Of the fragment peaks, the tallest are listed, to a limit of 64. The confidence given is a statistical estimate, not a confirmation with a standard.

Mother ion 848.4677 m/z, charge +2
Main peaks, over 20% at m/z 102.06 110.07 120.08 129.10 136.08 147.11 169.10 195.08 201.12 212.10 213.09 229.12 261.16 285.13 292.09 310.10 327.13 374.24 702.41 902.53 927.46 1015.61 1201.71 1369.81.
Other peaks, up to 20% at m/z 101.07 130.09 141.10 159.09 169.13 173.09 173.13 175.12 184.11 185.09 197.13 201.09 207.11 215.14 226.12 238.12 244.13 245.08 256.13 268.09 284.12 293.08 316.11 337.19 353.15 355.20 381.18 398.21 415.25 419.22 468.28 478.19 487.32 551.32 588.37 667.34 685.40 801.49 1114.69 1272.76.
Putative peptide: NPDPASVLTVNTLLNK 99%
PTMs: none | Error: +0.3 ppm | Explained intensity: 63% | Backbone bonds with an ion: 14 of 15 | Precursor neutral mass: 1694.921 Da
Matched peaks: {"147.11": "y1", "261.16": "y2", "374.24": "y3", "487.32": "y4", "588.37": "y5", "702.41": "y6", "801.49": "y7", "902.53": "y8", "1015.61": "y9", "1114.69": "y10", "1201.71": "y11", "1272.76": "y12", "1369.81": "y13", "685.40": "y13 2+", "212.10": "b2", "327.13": "b3", "129.10": "y1-H2O", "130.09": "y1-NH3", "244.13": "y2-NH3", "195.08": "b2-NH3", "310.10": "b3-NH3", "478.19": "b5-NH3", "184.11": "a2", "141.10": "int(PA-CO)", "169.10": "int(PA)", "173.13": "int(TV-CO)", "185.09": "int(PD-CO)", "197.13": "int(LT-H2O)", "201.12": "int(TV)", "213.09": "int(PD)", "215.14": "int(LT)", "238.12": "int(PAS-H2O)", "256.13": "int(PAS)", "284.12": "int(DPA)", "355.20": "int(PASV)", "381.18": "int(PDPA)", "468.28": "int(PASVL)"}

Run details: The sample was prepared from Drosophila melanogaster. Cleavage enzyme: trypsin. Which instrument and fragmentation? Q Exactive and HCD.